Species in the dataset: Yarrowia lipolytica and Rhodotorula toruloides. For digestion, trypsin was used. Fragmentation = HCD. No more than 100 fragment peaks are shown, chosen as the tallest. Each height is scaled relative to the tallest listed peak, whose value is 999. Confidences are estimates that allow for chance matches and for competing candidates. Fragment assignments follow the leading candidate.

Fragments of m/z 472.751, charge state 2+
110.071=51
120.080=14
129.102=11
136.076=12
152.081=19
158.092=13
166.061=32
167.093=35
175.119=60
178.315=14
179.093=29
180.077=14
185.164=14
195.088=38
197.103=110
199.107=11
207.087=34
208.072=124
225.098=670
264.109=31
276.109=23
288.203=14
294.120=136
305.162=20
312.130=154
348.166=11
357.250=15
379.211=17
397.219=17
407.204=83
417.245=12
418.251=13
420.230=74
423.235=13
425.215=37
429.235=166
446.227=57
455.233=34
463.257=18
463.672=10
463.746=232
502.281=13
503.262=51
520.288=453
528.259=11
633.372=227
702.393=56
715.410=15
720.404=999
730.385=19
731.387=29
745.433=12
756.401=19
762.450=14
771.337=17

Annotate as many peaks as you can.
175.119 → y1 +R
423.235 → y3 +TF
520.288 → y4 +P
633.372 → y5 +I
720.404 → y6 +S
429.235 → y7(2+) +H
225.098 → b2 +SH
312.130 → b3 +S
425.215 → b4 +I
158.092 → y1-17
305.162 → y2-17
502.281 → y4-18
503.262 → y4-17
702.393 → y6-18
420.230 → y7-18(2+)
207.087 → b2-18
294.120 → b3-18
407.204 → b4-18
197.103 → a2
397.219 → a4
463.746 → prec-18(2+)
199.107 → int PT
110.071 → imm H
120.080 → imm F

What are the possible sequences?
1. SHSIPTFR | 99%

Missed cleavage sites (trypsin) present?
Count: 0.